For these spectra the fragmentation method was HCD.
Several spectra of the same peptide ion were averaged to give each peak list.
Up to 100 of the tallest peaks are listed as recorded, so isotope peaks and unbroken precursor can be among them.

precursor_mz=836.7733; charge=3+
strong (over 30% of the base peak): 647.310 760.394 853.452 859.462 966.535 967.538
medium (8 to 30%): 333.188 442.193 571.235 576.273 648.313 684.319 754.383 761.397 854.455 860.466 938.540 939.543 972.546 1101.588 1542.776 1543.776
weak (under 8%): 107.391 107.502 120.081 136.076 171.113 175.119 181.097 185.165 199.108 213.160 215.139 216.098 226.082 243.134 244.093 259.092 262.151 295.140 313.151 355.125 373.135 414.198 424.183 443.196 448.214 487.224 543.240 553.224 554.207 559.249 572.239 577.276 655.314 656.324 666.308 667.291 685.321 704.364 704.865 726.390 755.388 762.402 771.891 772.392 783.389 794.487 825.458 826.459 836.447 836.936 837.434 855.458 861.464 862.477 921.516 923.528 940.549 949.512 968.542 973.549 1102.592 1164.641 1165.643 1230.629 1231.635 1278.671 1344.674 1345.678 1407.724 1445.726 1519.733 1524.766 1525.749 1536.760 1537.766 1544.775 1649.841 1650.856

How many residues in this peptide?
23 residues in total.

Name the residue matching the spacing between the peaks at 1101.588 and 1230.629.
Gap of 129.041 observed, consistent with residue mass 129.043 for glutamate (E).

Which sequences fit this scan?
[+43.0058]-EGTRPAVVIPTNEELVIAQDASR (99%)

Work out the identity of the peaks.
175.119 -> y1; 262.151 -> y2; 333.188 -> y3; 448.214 -> y4; 576.273 -> y5; 647.310 -> y6; 760.394 -> y7; 859.462 -> y8; 972.546 -> y9; 1101.588 -> y10; 1230.629 -> y11; 1344.674 -> y12; 1445.726 -> y13; 1542.776 -> y14; 771.891 -> y14++; 487.224 -> b4; 655.314 -> b6; 754.383 -> b7; 853.452 -> b8; 966.535 -> b9; 1164.641 -> b11; 1278.671 -> b12; 1407.724 -> b13; 704.364 -> b13++; 1536.760 -> b14; 1649.841 -> b15; 216.098 -> y4-NH3++; 559.249 -> y5-NH3; 1524.766 -> y14-H2O; 1525.749 -> y14-NH3; 949.512 -> b9-NH3; 1519.733 -> b14-NH3; 726.390 -> a7; 825.458 -> a8; 938.540 -> a9; 171.113 -> internal AV; 181.097 -> internal PT-H2O; 185.165 -> internal VI-CO; 199.108 -> internal PT; 213.160 -> internal VI; 215.139 -> internal EL-CO; 226.082 -> internal NE-H2O; 243.134 -> internal EL; 244.093 -> internal NE; 259.092 -> internal EE; 295.140 -> internal PTN-H2O; 313.151 -> internal PTN; 355.125 -> internal NEE-H2O; 373.135 -> internal NEE; 442.193 -> internal PTNE; 571.235 -> internal PTNEE; 684.319 -> internal PTNEEL; 443.196 -> internal PTNE isotope; 572.239 -> internal PTNEE isotope; 577.276 -> y5 isotope; 648.313 -> y6 isotope; 685.321 -> internal PTNEEL isotope; 704.865 -> b13++ isotope; 755.388 -> b7 isotope; 761.397 -> y7 isotope; 762.402 -> y7 2nd isotope; 772.392 -> y14++ isotope; 826.459 -> a8 isotope; 854.455 -> b8 isotope; 855.458 -> b8 2nd isotope; 860.466 -> y8 isotope; 861.464 -> y8 2nd isotope; 862.477 -> y8 3rd isotope; 939.543 -> a9 isotope; 940.549 -> a9 2nd isotope; 967.538 -> b9 isotope; 968.542 -> b9 2nd isotope; 973.549 -> y9 isotope; 1102.592 -> y10 isotope; 1165.643 -> b11 isotope; 1231.635 -> y11 isotope; 1345.678 -> y12 isotope; 1537.766 -> b14 isotope; 1543.776 -> y14 isotope; 1544.775 -> y14 2nd isotope; 1650.856 -> b15 isotope

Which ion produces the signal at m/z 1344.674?
The peak at m/z 1344.674 belongs to y12, i.e. the last 12 residues (NEELVIAQDASR), charge 1+.

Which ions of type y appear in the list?
y1, y2, y3, y4, y5, y6, y7, y8, y9, y10, y11, y12, y13 and y14.

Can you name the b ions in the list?
b4, b6, b7, b8, b9, b11, b12, b13, b14 and b15.